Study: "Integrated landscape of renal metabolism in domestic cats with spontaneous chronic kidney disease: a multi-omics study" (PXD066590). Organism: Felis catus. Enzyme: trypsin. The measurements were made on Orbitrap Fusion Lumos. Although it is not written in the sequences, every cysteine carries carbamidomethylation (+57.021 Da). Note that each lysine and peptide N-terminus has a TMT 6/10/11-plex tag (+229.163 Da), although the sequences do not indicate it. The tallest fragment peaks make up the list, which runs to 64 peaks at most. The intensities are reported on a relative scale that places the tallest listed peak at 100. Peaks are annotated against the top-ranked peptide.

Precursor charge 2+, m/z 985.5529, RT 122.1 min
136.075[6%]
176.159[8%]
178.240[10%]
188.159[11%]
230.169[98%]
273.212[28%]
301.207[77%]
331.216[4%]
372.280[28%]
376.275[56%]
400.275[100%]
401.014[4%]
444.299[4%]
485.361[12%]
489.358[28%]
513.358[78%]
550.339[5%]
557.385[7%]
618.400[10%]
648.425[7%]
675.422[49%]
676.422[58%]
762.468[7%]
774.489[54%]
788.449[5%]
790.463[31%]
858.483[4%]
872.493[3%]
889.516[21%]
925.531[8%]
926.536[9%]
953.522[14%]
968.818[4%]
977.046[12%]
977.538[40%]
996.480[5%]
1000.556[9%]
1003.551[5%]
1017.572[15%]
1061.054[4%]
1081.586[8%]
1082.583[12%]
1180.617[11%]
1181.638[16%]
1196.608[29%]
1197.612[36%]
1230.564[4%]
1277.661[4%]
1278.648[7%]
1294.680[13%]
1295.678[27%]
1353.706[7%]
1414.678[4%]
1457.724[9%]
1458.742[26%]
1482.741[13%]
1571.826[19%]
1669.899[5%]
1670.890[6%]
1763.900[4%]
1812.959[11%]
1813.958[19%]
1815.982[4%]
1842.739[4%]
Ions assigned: y1 at 376.275 | y2 at 489.358 | y3 at 618.400 | y4 at 675.422 | y5 at 774.489 | y6 at 889.516 | y7 at 1017.572 | y9 at 1294.680 | y12 at 1669.899 | b1 at 301.207 | b2 at 400.275 | b3 at 513.358 | b4 at 676.422 | b5 at 790.463 | b6 at 953.522 | b7 at 1081.586 | b8 at 1196.608 | b9 at 1295.678 | y6-NH3 at 872.493 | y7-NH3 at 1000.556 | b9-H2O at 1277.661 | b9-NH3 at 1278.648 | a1 at 273.212 | a2 at 372.280 | a3 at 485.361 | a4 at 648.425 | a5 at 762.468 | a6 at 925.531 | p-NH3++ at 977.046 | Imm-Y at 136.075 | cleaved tag at 230.169 | a6 M+1 at 926.536 | b8 M+1 at 1197.612 | y12 M+1 at 1670.890
Interpretation: AVLYNYQDVGELK
Confidence in the match: near certain
Precursor mass error: -0.7 ppm | Matched intensity: 77% | Bonds covered: 12 of 12 | Taxon: Felis catus | Neutral mass: 1969.091 Da | Residues the ladder does not order: none